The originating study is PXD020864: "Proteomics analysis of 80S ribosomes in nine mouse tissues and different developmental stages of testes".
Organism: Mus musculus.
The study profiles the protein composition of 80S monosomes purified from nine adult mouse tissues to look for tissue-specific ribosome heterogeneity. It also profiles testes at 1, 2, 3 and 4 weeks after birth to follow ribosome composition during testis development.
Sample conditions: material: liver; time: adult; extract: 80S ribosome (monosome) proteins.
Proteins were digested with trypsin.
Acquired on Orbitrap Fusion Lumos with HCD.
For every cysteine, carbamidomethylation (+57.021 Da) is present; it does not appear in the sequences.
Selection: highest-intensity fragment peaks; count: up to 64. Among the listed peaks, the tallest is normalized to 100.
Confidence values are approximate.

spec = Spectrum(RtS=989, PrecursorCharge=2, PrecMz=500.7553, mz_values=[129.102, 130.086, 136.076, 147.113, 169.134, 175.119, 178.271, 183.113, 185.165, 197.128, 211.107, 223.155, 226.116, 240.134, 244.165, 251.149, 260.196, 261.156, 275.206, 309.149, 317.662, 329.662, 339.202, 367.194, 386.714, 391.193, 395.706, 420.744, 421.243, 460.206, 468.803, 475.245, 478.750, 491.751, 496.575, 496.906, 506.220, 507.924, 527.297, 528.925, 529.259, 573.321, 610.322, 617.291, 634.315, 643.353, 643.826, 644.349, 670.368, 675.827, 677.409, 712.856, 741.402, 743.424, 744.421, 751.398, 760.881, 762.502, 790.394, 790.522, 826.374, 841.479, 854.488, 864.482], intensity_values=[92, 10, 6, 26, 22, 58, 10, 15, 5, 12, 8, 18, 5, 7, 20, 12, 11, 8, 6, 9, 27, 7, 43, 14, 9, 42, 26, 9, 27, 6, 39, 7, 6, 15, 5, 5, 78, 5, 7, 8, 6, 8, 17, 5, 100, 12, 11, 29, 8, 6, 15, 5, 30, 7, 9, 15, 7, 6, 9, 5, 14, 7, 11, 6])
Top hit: [Gln->pyro-Glu]-QVGVKDTDR
Estimated probability: 98%
PTMs: cyclisation to pyroglutamate on the N-terminus; Formula: C41H69N13O16; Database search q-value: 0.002; Measured neutral mass: 999.496 Da; Order not fixed by the main ion series: Q1-V2, G3-V4, T7-D8
Peak assignments: y_1 = 175.12; a_2 = 183.11; b_2 = 211.11; a_3 = 240.13; y_5-NH3(2+) = 309.15; y_5(2+) = 317.66; a_4 = 339.20; b_4 = 367.19; y_3 = 391.19; y_7(2+) = 395.71; internal-KDTD = 460.21; parent-H2O(2+) = 491.75; y_4 = 506.22; b_6 = 610.32; y_5-NH3 = 617.29; y_5 = 634.32